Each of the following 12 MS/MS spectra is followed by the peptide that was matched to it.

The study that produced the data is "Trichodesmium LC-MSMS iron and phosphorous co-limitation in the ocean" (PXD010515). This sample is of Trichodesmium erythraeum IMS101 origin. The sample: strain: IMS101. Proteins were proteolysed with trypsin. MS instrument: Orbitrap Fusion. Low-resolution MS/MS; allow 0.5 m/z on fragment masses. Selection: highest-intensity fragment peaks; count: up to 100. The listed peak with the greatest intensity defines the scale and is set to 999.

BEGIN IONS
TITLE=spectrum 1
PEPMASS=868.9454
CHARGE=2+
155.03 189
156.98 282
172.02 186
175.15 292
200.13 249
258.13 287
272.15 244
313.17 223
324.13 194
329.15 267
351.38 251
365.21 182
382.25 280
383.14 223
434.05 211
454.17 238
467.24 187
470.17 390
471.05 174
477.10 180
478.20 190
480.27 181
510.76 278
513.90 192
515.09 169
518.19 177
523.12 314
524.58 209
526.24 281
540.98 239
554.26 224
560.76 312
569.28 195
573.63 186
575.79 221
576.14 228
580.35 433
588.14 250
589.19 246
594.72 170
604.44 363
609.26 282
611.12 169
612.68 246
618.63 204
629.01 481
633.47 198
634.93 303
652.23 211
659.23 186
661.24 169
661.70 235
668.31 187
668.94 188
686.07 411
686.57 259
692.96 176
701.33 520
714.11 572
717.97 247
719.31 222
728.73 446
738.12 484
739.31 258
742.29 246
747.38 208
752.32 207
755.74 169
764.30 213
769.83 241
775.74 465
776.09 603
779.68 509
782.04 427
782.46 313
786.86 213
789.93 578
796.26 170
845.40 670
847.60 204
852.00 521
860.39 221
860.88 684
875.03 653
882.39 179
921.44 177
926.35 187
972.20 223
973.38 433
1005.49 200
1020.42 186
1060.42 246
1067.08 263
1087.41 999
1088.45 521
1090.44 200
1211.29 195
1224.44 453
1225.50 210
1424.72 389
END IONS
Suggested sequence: QAISLHNQWGNAIER (prob. 0.99)
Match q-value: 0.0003 | Source protein: Aminotransferase, class V (Tery_0185, Q119Z8)
Marked peaks: 175.15 y1, 659.23 y6, 845.40 y7, 973.38 y8, 1087.41 y9, 1224.44 y10, 612.68 y10²⁺, 1424.72 y12, 200.13 b2, 313.17 b3, 764.30 b7, 782.04 b14²⁺, 156.98 y1-H2O, 382.25 b4-H2O, 747.38 b7-NH3, 1060.42 b9-H2O, 172.02 a2, 1088.45 y9 13C, 1225.50 y10 13C

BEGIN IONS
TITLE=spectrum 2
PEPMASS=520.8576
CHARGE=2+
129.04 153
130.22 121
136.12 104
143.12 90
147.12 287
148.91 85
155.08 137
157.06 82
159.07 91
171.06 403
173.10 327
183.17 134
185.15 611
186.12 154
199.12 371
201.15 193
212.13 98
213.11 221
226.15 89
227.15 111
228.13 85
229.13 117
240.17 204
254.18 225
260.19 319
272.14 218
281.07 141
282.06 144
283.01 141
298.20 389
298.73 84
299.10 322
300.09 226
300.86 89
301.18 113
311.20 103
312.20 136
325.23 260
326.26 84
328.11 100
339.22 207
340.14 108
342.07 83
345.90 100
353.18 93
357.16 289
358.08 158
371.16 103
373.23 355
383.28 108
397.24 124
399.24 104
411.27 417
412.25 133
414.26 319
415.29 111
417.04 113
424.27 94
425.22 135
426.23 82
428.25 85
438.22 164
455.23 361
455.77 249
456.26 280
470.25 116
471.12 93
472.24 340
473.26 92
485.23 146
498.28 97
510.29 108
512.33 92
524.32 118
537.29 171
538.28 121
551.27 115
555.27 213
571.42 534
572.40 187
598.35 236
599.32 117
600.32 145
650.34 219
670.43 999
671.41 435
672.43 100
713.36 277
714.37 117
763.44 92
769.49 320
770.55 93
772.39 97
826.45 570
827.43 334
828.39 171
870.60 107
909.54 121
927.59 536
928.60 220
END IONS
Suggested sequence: IGTVVVVIIK (prob. 0.99)
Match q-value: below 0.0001 | Source protein: MscS Mechanosensitive ion channel (Tery_4761, Q10VK9)
Marked peaks: 147.12 y1, 260.19 y2, 373.23 y3, 472.24 y4, 571.42 y5, 670.43 y6, 769.49 y7, 870.60 y8, 927.59 y9, 171.06 b2, 272.14 b3, 371.16 b4, 470.25 b5, 129.04 y1-H2O, 909.54 y9-H2O, 254.18 b3-H2O, 353.18 b4-H2O, 551.27 b6-H2O, 650.34 b7-H2O, 763.44 b8-H2O, 143.12 a2, 473.26 y4 13C, 572.40 y5 13C, 671.41 y6 13C, 770.55 y7 13C, 928.60 y9 13C

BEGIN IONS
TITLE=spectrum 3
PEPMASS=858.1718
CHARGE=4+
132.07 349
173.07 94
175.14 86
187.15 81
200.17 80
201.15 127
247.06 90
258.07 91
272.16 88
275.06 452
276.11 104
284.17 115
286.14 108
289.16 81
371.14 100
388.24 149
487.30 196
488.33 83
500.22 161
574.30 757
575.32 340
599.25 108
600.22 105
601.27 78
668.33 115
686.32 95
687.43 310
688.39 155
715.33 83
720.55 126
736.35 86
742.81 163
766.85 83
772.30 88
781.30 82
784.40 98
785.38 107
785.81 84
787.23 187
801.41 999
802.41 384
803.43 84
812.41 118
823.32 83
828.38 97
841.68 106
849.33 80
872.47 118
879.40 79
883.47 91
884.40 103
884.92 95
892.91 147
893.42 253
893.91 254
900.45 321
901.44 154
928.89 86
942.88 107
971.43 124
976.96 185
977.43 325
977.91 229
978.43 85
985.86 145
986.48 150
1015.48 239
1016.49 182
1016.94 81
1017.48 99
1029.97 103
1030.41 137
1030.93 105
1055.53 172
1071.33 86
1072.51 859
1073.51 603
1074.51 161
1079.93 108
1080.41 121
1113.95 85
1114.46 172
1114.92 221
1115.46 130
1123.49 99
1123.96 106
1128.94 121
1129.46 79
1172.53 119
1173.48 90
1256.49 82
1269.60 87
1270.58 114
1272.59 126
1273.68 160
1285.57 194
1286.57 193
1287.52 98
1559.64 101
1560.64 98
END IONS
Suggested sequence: NC[Carbamidomethyl]PSC[Carbamidomethyl]NGLGHLVHLPGESEVSIGDVNLSVVNR (prob. 0.90)
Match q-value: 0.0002 | Source protein: Ribonuclease, Rne/Rng family (Tery_0483, Q118Y5)
Marked peaks: 175.14 y1, 289.16 y2, 388.24 y3, 487.30 y4, 574.30 y5, 687.43 y6, 801.41 y7, 900.45 y8, 1015.48 y9, 1072.51 y10, 1272.59 y12, 275.06 b2, 1559.64 b14, 1030.41 b19²⁺, 1123.49 b21²⁺, 371.14 y3-NH3, 784.40 y7-NH3, 883.47 y8-NH3, 1055.53 y10-NH3, 879.40 y17-NH3²⁺, 258.07 b2-NH3, 1113.95 b21-H2O²⁺, 1256.49 b24-H2O²⁺, 247.06 a2, 488.33 y4 13C, 575.32 y5 13C, 688.39 y6 13C, 802.41 y7 13C, 901.44 y8 13C, 1016.49 y9 13C, 1073.51 y10 13C, 1560.64 b14 13C

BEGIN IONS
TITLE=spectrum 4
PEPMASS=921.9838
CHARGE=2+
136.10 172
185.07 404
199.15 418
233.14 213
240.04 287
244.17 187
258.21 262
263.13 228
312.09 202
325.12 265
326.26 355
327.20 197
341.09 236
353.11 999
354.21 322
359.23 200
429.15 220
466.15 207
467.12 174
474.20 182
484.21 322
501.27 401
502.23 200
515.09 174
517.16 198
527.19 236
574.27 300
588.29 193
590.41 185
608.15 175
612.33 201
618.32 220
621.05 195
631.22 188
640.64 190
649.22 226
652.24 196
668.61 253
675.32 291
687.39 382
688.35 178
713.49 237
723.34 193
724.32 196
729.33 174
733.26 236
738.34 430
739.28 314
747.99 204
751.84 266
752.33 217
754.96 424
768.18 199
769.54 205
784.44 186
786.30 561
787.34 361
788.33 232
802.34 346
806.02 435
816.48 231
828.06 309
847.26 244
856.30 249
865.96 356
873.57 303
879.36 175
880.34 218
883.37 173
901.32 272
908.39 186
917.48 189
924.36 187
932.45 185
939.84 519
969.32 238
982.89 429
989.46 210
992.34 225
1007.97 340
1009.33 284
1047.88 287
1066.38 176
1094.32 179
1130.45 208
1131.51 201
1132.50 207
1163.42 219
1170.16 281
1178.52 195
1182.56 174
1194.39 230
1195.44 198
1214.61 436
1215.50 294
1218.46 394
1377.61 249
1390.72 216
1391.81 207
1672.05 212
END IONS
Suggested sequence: [Gln->pyro-Glu]-QQLLYPQSNLNISDVK (prob. 0.90)
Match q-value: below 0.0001 | Source protein: ABC transporter related (Tery_0331, Q119L9)
Marked peaks: 675.32 y6, 989.46 y9, 1214.61 y11, 1377.61 y12, 802.34 y14²⁺, 240.04 b2, 353.11 b3, 466.15 b4, 612.33 b5-NH3, 924.36 b8-NH3, 325.12 a3, 136.10 immonium Y, 354.21 b3 13C, 1215.50 y11 13C

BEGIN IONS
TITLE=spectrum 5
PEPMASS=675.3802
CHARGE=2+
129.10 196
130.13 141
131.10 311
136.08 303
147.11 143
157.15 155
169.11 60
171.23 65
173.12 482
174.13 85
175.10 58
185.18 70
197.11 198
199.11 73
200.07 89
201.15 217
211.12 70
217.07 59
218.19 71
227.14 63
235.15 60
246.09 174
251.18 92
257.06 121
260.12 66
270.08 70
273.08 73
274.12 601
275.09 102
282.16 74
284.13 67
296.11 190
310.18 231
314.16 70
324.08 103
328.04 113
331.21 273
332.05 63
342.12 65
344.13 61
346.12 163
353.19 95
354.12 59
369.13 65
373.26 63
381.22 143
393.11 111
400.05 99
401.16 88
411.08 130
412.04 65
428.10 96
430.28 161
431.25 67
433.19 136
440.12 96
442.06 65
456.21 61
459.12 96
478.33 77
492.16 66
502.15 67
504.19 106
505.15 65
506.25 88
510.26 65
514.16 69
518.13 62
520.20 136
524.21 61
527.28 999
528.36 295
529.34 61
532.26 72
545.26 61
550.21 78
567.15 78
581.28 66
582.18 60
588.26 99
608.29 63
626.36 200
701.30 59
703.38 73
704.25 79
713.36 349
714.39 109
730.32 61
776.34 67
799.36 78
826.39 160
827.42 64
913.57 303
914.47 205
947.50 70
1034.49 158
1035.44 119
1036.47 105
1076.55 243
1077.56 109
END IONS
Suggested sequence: LC[Carbamidomethyl]YSLSVPVIAK (prob. 0.99)
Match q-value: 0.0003 | Source protein: Isopentenyl-diphosphate delta-isomerase (fni, Q115F6)
Marked peaks: 147.11 y1, 218.19 y2, 331.21 y3, 430.28 y4, 527.28 y5, 626.36 y6, 713.36 y7, 826.39 y8, 913.57 y9, 1076.55 y10, 274.12 b2, 524.21 b4, 129.10 y1-H2O, 200.07 y2-H2O, 510.26 y5-NH3, 506.25 b4-H2O, 246.09 a2, 136.08 immonium Y, 528.36 y5 13C, 714.39 y7 13C, 827.42 y8 13C, 914.47 y9 13C, 1077.56 y10 13C

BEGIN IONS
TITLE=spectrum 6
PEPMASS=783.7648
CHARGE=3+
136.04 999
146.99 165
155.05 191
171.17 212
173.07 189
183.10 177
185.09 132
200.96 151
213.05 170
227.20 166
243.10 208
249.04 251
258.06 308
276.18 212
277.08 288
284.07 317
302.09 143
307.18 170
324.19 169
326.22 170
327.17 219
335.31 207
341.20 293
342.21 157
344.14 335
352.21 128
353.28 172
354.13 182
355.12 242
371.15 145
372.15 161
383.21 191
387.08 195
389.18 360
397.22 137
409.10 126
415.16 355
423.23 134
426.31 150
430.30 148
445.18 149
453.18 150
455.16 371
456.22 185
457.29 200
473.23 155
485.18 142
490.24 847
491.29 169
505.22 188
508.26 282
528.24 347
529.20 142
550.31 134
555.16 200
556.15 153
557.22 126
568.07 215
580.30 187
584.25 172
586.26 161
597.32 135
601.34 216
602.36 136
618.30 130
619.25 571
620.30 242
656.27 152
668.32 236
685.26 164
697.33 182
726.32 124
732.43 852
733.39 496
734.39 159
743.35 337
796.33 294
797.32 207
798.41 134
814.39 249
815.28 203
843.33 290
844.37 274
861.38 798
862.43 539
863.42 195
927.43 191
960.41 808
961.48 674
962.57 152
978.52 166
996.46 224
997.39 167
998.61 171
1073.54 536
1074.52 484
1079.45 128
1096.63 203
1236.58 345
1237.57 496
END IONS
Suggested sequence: ATELLQSALSVYLVELETLEK (prob. 0.99)
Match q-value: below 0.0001 | Source protein: Periplasmic binding protein (Tery_3943, Q10XQ2)
Marked peaks: 146.99 y1, 276.18 y2, 389.18 y3, 490.24 y4, 619.25 y5, 732.43 y6, 861.38 y7, 960.41 y8, 1073.54 y9, 1236.58 y10, 668.32 y11²⁺, 173.07 b2, 302.09 b3, 415.16 b4, 528.24 b5, 656.27 b6, 743.35 b7, 814.39 b8, 927.43 b9, 258.06 y2-H2O, 371.15 y3-H2O, 473.23 y4-NH3, 155.05 b2-H2O, 284.07 b3-H2O, 726.32 b7-NH3, 796.33 b8-H2O, 996.46 b10-H2O, 372.15 y3-NH3 or b7²⁺, 136.04 immonium Y, 491.29 y4 13C, 529.20 b5 13C, 620.30 y5 13C, 733.39 y6 13C, 862.43 y7 13C, 997.39 b10-H2O 13C

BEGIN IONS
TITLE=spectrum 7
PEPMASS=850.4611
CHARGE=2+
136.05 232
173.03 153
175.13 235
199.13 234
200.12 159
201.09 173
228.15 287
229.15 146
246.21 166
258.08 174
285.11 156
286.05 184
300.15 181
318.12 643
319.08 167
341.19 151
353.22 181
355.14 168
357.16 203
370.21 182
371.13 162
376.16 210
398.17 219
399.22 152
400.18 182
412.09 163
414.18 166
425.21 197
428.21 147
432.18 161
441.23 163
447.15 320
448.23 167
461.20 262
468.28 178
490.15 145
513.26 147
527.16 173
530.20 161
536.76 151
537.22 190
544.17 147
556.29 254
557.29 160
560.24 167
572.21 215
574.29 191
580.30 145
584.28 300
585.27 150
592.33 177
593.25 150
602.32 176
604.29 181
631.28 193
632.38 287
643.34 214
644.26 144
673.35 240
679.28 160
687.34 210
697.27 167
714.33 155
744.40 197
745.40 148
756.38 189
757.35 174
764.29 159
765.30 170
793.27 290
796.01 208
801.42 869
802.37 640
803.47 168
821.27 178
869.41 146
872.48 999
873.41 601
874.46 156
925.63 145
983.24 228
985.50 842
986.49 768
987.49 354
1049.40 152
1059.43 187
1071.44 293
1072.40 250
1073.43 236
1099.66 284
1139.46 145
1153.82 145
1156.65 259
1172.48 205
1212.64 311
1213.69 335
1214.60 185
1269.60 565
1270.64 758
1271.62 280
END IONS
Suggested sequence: MADLGGGLLAGAVLSAQR (prob. 0.99)
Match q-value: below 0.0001 | Source protein: Coproporphyrinogen III oxidase (Tery_2218, Q112X7)
Marked peaks: 461.20 y4, 574.29 y5, 673.35 y6, 744.40 y7, 801.42 y8, 872.48 y9, 985.50 y10, 1212.64 y13, 1269.60 y14, 318.12 b3, 602.32 b7, 285.11 y2-H2O, 357.16 y3-NH3, 556.29 y5-H2O, 300.15 b3-H2O, 527.16 b6-H2O, 584.28 b7-H2O, 697.27 b8-H2O, 687.34 a8, 175.13 y1 or a2, 585.27 b7-H2O 13C, 873.41 y9 13C

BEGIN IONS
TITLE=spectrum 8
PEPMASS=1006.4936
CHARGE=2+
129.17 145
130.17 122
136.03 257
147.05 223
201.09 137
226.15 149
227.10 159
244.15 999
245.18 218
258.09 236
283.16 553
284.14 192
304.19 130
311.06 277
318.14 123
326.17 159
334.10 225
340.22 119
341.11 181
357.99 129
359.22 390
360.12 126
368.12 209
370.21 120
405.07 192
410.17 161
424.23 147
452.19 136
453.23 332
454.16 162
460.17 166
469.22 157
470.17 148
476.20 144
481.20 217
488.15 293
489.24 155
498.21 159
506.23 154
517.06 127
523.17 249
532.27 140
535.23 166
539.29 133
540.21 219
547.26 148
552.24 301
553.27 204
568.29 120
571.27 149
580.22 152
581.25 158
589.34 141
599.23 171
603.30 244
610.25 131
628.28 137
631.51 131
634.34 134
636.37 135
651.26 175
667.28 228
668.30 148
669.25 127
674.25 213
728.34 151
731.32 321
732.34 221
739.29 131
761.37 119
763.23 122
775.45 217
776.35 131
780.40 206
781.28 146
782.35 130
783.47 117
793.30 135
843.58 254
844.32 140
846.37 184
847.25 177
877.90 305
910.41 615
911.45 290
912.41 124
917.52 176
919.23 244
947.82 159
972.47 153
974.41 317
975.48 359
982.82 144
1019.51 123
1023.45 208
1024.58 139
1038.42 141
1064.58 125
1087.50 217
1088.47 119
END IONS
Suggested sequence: YFGEATQQLGAAGM[Oxidation]LVDPK (prob. 0.99)
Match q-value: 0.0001 | Source protein: Glucose-6-phosphate 1-dehydrogenase (zwf, Q118F3)
Marked peaks: 147.05 y1, 244.15 y2, 359.22 y3, 571.27 y5, 775.45 y7, 846.37 y8, 917.52 y9, 974.41 y10, 1087.50 y11, 311.06 b2, 368.12 b3, 568.29 b5, 669.25 b6, 1038.42 b9, 227.10 y2-NH3, 341.11 y3-H2O, 651.26 b6-H2O, 283.16 a2, 540.21 a5, 360.12 y3 13C, 776.35 y7 13C, 1088.47 y11 13C

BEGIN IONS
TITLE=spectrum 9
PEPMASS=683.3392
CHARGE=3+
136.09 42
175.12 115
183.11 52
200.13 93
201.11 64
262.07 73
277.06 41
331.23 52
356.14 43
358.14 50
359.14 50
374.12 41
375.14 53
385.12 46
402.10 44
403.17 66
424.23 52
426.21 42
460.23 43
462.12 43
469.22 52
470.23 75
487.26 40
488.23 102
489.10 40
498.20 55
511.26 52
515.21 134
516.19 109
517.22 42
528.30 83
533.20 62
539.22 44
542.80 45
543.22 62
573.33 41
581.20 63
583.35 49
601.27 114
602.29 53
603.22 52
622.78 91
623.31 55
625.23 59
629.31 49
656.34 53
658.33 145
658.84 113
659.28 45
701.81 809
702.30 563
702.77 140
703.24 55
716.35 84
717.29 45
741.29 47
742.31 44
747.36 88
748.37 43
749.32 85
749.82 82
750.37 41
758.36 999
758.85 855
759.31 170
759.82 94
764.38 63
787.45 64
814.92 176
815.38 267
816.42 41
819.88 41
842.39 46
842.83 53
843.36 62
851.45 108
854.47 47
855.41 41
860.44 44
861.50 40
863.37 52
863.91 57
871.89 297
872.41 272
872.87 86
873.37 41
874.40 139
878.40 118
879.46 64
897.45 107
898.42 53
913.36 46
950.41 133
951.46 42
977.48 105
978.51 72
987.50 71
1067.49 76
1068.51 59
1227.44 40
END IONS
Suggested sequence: GTM[Oxidation]NLLSAC[Carbamidomethyl]GLGVSRPNER (prob. 0.99)
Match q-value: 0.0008 | Source protein: ATP phosphoribosyltransferase (hisG, Q118Q1)
Marked peaks: 175.12 y1, 515.21 y4, 758.36 y6, 542.80 y10²⁺, 622.78 y11²⁺, 658.33 y12²⁺, 701.81 y13²⁺, 758.85 y14²⁺, 815.38 y15²⁺, 871.89 y16²⁺, 533.20 b5, 897.45 y8-NH3, 749.32 y14-H2O²⁺, 402.10 b4-H2O, 629.31 b6-NH3, 716.35 b7-NH3, 717.29 b7-NH3 13C, 898.42 y8-NH3 13C

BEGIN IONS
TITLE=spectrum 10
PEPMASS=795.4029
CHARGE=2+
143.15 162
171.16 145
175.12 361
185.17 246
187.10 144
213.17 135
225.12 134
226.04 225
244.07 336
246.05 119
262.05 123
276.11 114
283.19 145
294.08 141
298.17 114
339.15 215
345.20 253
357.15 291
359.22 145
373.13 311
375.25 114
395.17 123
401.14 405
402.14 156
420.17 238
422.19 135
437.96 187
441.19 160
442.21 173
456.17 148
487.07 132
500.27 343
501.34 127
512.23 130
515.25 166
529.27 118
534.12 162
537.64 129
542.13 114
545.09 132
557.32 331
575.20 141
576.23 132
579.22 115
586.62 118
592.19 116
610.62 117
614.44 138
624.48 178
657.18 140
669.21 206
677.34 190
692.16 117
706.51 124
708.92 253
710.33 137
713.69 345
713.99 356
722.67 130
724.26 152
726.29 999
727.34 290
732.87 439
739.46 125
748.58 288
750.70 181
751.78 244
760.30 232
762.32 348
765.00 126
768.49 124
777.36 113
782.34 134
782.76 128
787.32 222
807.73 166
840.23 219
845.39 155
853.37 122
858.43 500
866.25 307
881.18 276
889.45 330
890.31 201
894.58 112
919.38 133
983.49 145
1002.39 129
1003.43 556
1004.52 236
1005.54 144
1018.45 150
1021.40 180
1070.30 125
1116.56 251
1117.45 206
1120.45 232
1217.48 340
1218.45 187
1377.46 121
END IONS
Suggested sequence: VIC[Carbamidomethyl]TLNYPEVPER (prob. 0.99)
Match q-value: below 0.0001 | Source protein: Precorrin-8X methylmutase (Tery_1670, Q114Y3)
Marked peaks: 175.12 y1, 401.14 y3, 500.27 y4, 726.29 y6, 889.45 y7, 1003.43 y8, 1116.56 y9, 1217.48 y10, 1377.46 y11, 213.17 b2, 373.13 b3, 456.17 b4-H2O, 185.17 a2, 345.20 a3, 402.14 y3 13C, 501.34 y4 13C, 727.34 y6 13C, 890.31 y7 13C, 1004.52 y8 13C, 1117.45 y9 13C, 1218.45 y10 13C

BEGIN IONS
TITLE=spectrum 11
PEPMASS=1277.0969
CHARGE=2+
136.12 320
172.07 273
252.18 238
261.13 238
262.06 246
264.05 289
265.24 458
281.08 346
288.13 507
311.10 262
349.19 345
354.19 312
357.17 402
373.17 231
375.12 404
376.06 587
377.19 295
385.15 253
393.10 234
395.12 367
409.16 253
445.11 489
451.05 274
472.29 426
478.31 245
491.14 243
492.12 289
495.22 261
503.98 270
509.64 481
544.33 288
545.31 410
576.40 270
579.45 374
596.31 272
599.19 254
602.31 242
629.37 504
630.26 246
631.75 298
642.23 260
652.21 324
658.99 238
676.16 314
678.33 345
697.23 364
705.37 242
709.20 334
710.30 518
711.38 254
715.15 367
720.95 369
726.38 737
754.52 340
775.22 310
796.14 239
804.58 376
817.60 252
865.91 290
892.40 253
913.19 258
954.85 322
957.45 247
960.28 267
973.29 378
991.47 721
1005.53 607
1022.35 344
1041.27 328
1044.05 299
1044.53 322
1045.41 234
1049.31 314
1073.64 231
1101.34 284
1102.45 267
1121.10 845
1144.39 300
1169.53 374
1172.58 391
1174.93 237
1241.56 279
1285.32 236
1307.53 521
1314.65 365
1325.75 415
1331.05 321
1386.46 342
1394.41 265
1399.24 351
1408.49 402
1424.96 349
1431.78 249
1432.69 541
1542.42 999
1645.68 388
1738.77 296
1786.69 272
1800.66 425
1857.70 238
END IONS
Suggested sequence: YQTYLQLDSEASLSDIC[Carbamidomethyl]FSANK (prob. 0.90)
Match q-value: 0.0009 | Source protein: Beta-ketoacyl synthase (Tery_3819, Q10Y11)
Marked peaks: 261.13 y2, 726.38 y6, 1041.27 y9, 393.10 b3, 1738.77 y16-H2O, 375.12 b3-H2O, 376.06 b3-NH3, 652.21 b5-NH3, 892.40 b7-H2O, 264.05 a2, 1241.56 b10 or y11

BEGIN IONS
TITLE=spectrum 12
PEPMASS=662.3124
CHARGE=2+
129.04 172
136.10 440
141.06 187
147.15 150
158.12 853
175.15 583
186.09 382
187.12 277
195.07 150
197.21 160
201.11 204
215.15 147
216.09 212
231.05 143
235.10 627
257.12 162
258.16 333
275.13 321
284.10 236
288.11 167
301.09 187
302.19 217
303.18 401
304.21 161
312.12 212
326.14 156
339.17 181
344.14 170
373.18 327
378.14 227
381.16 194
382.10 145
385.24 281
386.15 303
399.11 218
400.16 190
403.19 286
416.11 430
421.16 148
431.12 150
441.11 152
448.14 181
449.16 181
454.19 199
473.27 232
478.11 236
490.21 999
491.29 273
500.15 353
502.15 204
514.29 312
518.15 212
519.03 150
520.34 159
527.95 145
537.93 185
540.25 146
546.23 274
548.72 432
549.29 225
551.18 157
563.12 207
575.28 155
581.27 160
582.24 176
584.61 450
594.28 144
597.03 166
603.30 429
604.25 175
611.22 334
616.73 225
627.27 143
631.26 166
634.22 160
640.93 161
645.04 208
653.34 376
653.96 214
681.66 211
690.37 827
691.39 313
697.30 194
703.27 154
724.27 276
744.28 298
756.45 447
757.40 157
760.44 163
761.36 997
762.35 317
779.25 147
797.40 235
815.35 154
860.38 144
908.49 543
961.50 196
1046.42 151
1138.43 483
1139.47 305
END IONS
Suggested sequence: NADDFASISQQK (prob. 0.99)
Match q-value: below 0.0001 | Source protein: DNA topoisomerase (ATP-hydrolyzing) (Tery_1901, Q114B8)
Marked peaks: 147.15 y1, 275.13 y2, 403.19 y3, 490.21 y4, 603.30 y5, 690.37 y6, 761.36 y7, 381.16 y7²⁺, 908.49 y8, 1138.43 y10, 186.09 b2, 301.09 b3, 416.11 b4, 563.12 b5, 634.22 b6, 129.04 y1-H2O, 257.12 y2-H2O, 284.10 b3-NH3, 399.11 b4-NH3, 546.23 b5-NH3, 703.27 b7-H2O, 158.12 a2, 653.34 precursor-H2O²⁺, 491.29 y4 13C, 604.25 y5 13C, 691.39 y6 13C, 762.35 y7 13C, 1139.47 y10 13C